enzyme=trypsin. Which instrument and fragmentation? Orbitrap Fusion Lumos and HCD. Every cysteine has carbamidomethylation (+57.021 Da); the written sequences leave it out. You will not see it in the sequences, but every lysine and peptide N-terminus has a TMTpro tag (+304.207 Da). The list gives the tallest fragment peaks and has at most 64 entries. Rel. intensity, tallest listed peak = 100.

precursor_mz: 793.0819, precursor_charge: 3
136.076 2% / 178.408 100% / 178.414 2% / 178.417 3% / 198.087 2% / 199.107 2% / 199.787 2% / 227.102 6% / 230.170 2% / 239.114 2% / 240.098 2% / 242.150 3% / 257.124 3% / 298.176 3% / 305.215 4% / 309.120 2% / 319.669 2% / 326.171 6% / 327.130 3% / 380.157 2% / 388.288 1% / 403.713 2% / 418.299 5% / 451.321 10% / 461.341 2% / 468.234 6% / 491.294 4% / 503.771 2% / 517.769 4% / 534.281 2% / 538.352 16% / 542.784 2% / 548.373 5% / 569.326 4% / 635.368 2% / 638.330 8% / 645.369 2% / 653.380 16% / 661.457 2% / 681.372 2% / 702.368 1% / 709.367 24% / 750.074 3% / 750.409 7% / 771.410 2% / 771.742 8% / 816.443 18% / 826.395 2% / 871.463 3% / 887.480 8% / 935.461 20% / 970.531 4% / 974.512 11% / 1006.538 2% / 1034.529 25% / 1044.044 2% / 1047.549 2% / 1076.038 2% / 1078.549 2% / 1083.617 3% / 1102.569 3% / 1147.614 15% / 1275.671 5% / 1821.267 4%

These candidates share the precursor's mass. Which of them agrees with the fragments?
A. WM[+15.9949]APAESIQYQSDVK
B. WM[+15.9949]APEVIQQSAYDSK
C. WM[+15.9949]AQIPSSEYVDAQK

WM[+15.9949]APEVIQQSAYDSK, labeled B. Compare the matched b and y ions: 4 for A, 14 for B and 5 for C.

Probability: 0.98
Annotation: b6 = 1034.53, b3 = 709.37, b5 = 935.46, y4 = 816.44, y3 = 653.38, y2 = 538.35, b7 = 1147.61, y6 = 974.51, y1 = 451.32, y5 = 887.48, b2 = 638.33, internal PE = 227.10, internal PEV = 326.17, b8 = 1275.67, b1 = 491.29, b6-CH4SO = 970.53, intact tag = 305.22, b7-CH4SO = 1083.62, internal QQ = 257.12, internal IQ = 242.15, b5-CH4SO = 871.46, y7 = 1102.57, a6 = 1006.54, b3-CH4SO = 645.37, y3-H2O = 635.37, y7-H2O^2 = 542.78, a3 = 681.37, Y immonium = 136.08, internal PE-CO = 199.11